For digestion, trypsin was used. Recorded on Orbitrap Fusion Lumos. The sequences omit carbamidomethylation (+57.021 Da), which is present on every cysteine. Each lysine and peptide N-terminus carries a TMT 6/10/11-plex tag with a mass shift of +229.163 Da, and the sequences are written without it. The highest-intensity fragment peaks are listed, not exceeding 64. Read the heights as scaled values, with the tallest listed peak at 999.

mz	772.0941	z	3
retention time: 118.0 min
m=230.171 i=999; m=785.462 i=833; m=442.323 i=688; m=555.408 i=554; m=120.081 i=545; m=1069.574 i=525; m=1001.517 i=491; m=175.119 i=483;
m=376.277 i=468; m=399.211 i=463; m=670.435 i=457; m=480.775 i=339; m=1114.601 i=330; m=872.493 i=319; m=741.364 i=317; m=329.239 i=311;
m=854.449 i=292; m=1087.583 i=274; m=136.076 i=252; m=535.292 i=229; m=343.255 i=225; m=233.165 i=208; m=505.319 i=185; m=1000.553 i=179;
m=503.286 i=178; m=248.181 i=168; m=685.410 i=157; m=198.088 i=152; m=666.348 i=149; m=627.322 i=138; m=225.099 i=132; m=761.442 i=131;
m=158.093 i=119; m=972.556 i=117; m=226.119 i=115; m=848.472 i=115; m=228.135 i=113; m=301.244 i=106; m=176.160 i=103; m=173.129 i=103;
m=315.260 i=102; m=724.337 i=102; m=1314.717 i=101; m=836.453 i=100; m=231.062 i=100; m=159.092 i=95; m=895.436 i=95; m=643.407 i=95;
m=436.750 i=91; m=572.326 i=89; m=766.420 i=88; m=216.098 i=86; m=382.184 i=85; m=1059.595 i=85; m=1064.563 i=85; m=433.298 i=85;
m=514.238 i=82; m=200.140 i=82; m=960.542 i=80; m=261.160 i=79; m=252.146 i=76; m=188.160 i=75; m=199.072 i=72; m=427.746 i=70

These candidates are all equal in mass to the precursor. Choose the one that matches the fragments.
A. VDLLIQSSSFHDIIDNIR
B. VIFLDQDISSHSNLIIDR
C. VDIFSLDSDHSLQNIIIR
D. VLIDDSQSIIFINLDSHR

Option D. b and y ions with a match: 3 for A, 3 for B, 2 for C and 17 for D.

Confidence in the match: 0.99
Peak annotations: 120.081 is immonium F | 158.093 is y1-NH3 | 175.119 is y1 | 198.088 is int. SQ-H2O | 200.140 is int. IN-CO | 216.098 is int. SQ | 225.099 is int. SH | 228.135 is int. IN | 230.171 is intact tag | 231.062 is int. DD | 233.165 is int. IF-CO | 261.160 is int. IF | 301.244 is a1 | 329.239 is b1 | 382.184 is y3-NH3 | 399.211 is y3 | 442.323 is b2 | 514.238 is y4 | 555.408 is b3 | 627.322 is y5 | 670.435 is b4 | 724.337 is y6-NH3 | 741.364 is y6 | 766.420 is precursor-NH3^3+ | 785.462 is b5 | 854.449 is y7 | 872.493 is b6 | 972.556 is a7 | 1000.553 is b7 | 1001.517 is y8 | 1059.595 is a8 | 1069.574 is b8-H2O | 1087.583 is b8 | 1114.601 is y9 | 1314.717 is y11